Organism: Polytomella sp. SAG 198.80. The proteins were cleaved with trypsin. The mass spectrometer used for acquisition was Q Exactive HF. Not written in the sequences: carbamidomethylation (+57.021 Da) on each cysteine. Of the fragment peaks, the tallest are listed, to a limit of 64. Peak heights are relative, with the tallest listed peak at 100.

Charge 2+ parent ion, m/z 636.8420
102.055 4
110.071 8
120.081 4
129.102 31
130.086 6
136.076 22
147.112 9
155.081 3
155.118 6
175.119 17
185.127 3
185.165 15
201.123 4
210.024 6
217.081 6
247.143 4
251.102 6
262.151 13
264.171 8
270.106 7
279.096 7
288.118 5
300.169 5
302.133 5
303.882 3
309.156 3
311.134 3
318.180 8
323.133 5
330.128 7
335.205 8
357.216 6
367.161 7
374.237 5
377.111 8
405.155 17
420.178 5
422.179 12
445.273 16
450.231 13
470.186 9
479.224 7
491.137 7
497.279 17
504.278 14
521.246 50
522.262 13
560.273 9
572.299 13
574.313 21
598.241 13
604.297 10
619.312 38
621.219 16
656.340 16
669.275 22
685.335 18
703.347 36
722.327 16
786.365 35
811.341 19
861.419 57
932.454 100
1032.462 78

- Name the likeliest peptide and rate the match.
    LVQASAEEAQVK: 0.99

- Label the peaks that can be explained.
  y1 = 147.112; y3 = 374.237; y4 = 445.273; y5 = 574.313; y6 = 703.347; y8 = 861.419; y9 = 932.454; y1-H2O = 129.102; y1-NH3 = 130.086; y3-NH3 = 357.216; y6-H2O = 685.335; a2 = 185.165; internal SAE-H2O = 270.106; internal SAE = 288.118; internal AEE = 330.128; Imm-E = 102.055

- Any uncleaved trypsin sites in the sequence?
  No missed sites.

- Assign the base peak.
  m/z 932.454 is y9: the last 9 residues (ASAEEAQVK), charge 1+.

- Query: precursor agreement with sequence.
  The expected m/z is 636.8433, making the error -2.1 ppm.

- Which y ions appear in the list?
  y1, y3, y4, y5, y6, y8 and y9.